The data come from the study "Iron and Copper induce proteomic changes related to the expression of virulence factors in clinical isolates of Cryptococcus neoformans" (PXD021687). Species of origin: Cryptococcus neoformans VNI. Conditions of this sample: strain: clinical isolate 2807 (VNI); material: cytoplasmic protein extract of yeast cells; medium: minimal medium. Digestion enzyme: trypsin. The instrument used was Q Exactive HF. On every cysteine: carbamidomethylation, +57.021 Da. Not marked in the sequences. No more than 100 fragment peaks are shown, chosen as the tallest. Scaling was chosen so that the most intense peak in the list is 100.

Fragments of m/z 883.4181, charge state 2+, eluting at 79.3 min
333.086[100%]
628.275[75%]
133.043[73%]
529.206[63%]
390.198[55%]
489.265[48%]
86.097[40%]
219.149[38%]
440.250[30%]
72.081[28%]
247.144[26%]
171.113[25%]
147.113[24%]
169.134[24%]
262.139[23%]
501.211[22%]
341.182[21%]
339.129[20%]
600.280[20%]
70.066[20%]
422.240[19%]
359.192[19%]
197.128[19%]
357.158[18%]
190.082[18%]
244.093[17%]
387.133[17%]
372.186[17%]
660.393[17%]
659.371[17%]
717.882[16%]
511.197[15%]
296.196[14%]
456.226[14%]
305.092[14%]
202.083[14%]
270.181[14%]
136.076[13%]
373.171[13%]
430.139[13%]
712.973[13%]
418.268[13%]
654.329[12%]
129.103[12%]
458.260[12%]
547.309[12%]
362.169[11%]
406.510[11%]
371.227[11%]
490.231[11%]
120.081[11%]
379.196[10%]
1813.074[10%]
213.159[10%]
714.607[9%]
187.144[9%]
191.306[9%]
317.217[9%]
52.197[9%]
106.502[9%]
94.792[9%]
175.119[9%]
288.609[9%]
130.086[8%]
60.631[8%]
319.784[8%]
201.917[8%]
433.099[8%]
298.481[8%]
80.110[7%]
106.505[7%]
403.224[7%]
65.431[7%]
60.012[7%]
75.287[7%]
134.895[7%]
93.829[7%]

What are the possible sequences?
* GDCPVVSQYTGLVQDK, 0.90

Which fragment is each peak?
- 70.066: immonium P
- 72.081: immonium V
- 86.097: immonium L/I
- 129.103: y1-H2O
- 130.086: y1-NH3
- 133.043: immonium C(cam)
- 136.076: immonium Y
- 147.113: y1
- 169.134: internal PV-CO
- 171.113: internal GL
- 197.128: internal PV
- 213.159: internal LV
- 244.093: internal QD
- 262.139: y2
- 270.181: internal GLV
- 296.196: internal PVV
- 305.092: a3
- 333.086: b3
- 357.158: internal CPV
- 371.227: internal TGLV
- 372.186: y3-H2O
- 373.171: y3-NH3
- 390.198: y3
- 430.139: b4
- 456.226: internal CPVV
- 489.265: y4
- 501.211: a5
- 511.197: b5-H2O
- 529.206: b5
- 600.280: a6
- 628.275: b6
- 659.371: y6

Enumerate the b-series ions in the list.
b3, b4, b5 and b6.

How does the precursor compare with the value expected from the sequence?
Theory gives m/z 883.4249; the error is then -7.7 ppm.